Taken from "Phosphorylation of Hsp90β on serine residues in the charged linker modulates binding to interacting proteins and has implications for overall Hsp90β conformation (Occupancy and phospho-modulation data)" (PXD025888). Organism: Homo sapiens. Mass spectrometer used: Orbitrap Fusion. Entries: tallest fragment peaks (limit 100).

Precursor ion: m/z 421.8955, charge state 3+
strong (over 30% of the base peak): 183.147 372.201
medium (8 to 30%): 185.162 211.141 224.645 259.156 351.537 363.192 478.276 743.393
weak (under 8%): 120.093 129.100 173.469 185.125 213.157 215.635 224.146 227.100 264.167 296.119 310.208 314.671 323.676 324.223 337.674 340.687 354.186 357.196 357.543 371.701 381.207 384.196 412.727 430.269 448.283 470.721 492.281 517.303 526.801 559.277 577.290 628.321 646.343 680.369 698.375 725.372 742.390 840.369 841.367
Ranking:
  LPLVPES(ph)PR(+10)R(+10) (99%)
Elemental formula: C40[13C]12H91N8[15N]8O17P
Calculated monoisotopic mass: 1262.6651 Da
Error: -0.3 ppm
Intensity explained: 77%
Cleavages seen: 6 of 9
From protein: Zinc finger C3HC-type protein 1 (ZC3HC1, Q86WB0)
Location: 315-324
Protein's organism: Homo sapiens
Neutral mass: 1262.665 Da
Annotated peaks: 372.20 y_6-H3PO4 2+; 183.15 a_2; 211.14 b_2; 743.39 y_6-H3PO4; 224.65 y_3 2+; 478.28 y_8-H3PO4 2+; 259.16 y_4-H3PO4 2+; 185.16 internal LV-CO; 526.80 y_9-H3PO4 2+; 185.13 y_1; 841.37 y_6; 310.21 internal PLV; 646.34 y_5-H3PO4; 213.16 internal LV; 323.68 y_5-H3PO4 2+; 517.30 y_4-H3PO4; 227.10 internal PE; 324.22 b_3; 448.28 y_3; 470.72 y_7 2+; 430.27 y_3-H2O; 264.17 internal PR(+10); 384.20 y_9 3+